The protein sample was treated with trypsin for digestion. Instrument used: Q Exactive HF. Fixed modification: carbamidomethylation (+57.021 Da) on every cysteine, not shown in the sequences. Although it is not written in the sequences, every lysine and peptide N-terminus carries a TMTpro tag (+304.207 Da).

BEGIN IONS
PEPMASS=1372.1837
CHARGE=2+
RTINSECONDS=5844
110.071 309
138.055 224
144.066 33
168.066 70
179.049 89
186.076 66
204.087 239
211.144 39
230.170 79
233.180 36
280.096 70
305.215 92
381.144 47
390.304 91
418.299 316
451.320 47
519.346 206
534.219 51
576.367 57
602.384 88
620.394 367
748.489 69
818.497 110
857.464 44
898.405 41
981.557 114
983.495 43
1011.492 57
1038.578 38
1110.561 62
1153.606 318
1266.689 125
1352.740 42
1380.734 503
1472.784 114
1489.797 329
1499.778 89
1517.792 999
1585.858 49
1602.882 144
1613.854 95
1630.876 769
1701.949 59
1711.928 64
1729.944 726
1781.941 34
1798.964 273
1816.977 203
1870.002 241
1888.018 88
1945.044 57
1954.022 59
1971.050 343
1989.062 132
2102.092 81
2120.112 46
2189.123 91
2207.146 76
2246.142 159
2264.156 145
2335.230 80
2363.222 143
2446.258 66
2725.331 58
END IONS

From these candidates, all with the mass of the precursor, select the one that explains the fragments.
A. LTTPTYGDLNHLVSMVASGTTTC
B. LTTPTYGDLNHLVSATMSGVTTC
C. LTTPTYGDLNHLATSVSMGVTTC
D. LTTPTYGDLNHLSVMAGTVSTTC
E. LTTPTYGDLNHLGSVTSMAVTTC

The answer is LTTPTYGDLNHLVSATMSGVTTC, option B. Matched b and y fragment ions: 17 for A, 22 for B, 18 for C, 16 for D and 16 for E.

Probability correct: 99%
Identified fragments:
ion	m/z
immonium H	110.071
y1	179.049
y2	280.096
whole tag	305.215
y3	381.144
a1	390.304
b1	418.299
b2	519.346
int. PTYGD	534.219
b3-H2O	602.384
b3	620.394
b5	818.497
b6	981.557
b7	1038.578
b8	1153.606
b9	1266.689
a10	1352.740
b10	1380.734
a11	1489.797
b11-H2O	1499.778
b11	1517.792
a12	1602.882
b12-NH3	1613.854
b12	1630.876
a13	1701.949
b13-H2O	1711.928
b13	1729.944
b14-H2O	1798.964
b14	1816.977
b15-H2O	1870.002
b15	1888.018
b16-H2O	1971.050
b16	1989.062
b17-H2O	2102.092
b17	2120.112
b18-H2O	2189.123
b18	2207.146
b19-H2O	2246.142
b19	2264.156
a20	2335.230
b20	2363.222
b21-H2O	2446.258